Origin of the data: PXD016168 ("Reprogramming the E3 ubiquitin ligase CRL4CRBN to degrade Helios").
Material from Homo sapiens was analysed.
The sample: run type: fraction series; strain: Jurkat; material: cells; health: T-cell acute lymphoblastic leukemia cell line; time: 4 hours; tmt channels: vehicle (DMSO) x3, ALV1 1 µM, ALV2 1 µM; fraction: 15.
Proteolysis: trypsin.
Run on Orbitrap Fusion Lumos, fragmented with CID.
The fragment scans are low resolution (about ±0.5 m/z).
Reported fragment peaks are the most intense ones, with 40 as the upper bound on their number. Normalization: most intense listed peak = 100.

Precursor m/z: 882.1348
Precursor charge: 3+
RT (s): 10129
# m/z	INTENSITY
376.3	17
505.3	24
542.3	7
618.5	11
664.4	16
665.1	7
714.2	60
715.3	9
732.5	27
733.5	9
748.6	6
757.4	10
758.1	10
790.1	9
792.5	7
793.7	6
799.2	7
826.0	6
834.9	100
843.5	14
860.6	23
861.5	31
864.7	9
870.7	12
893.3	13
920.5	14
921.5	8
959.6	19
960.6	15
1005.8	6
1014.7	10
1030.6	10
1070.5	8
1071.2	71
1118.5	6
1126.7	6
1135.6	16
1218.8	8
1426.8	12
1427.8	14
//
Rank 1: (+229.16)-YAGSALQYEDVSTAVQNLQ(+0.98)K(+229.16)
Match confidence: highly likely
Modified residues: a TMT 6/10/11-plex tag on the N-terminus, deamidation on Q19 and a TMT 6/10/11-plex tag on K20
Elemental formula: C111[13C]8H188N26[15N]2O39
Monoisotopic mass: 2643.3798 Da
Explained intensity: 66%
Bond coverage: 13 of 19
Organism: Homo sapiens
Residues the ladder does not order: Y1-L6, E9-D10
Assigned peaks:
- y1, 376.3
- y2, 505.3
- b8 2+, 542.3
- y3, 618.5
- b10 2+, 664.4
- b11 2+, 714.2
- y4, 732.5
- y4 13C, 733.5
- b12-H2O 2+, 748.6
- b12 2+, 757.4
- b6, 792.5
- b13-H2O 2+, 799.2
- b14-H2O 2+, 834.9
- b14 2+ or y5-NH3, 843.5
- y5, 860.6
- b15 2+, 893.3
- b7, 920.5
- b7 13C, 921.5
- y6, 959.6
- y7, 1030.6
- b18 2+, 1070.5
- y9, 1218.8
- b11, 1426.8
- b11 13C, 1427.8